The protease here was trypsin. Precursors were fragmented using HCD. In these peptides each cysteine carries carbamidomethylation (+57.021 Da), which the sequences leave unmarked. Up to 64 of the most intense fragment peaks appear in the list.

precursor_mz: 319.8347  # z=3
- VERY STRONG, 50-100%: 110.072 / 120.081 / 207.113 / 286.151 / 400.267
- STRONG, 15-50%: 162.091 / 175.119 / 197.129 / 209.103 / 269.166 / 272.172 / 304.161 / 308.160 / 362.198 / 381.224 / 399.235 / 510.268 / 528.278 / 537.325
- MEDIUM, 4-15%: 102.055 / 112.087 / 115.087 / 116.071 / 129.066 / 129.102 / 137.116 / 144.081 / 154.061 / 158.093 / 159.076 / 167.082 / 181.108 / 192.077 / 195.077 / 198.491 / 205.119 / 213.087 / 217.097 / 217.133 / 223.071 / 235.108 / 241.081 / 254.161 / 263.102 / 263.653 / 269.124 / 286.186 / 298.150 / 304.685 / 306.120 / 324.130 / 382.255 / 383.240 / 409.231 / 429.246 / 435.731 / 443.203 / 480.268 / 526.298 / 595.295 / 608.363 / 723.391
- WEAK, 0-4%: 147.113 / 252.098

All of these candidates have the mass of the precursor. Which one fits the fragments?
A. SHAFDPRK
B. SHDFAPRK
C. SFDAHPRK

Answer: C

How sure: 99%
Marked peaks: [(110.072, "imm H"), (112.087, "imm R-NH3"), (120.081, "imm F"), (129.102, "y1-H2O"), (147.113, "y1"), (181.108, "AH-CO internal"), (207.113, "a2"), (209.103, "AH internal"), (217.097, "b2-H2O"), (235.108, "b2"), (254.161, "PR internal"), (263.102, "FD internal"), (269.166, "y4++"), (286.186, "y2-NH3"), (304.685, "y5++"), (324.130, "DAH internal"), (362.198, "y6++"), (382.255, "y3-H2O"), (383.240, "y3-NH3"), (400.267, "y3"), (435.731, "y7++"), (537.325, "y4"), (608.363, "y5"), (723.391, "y6")]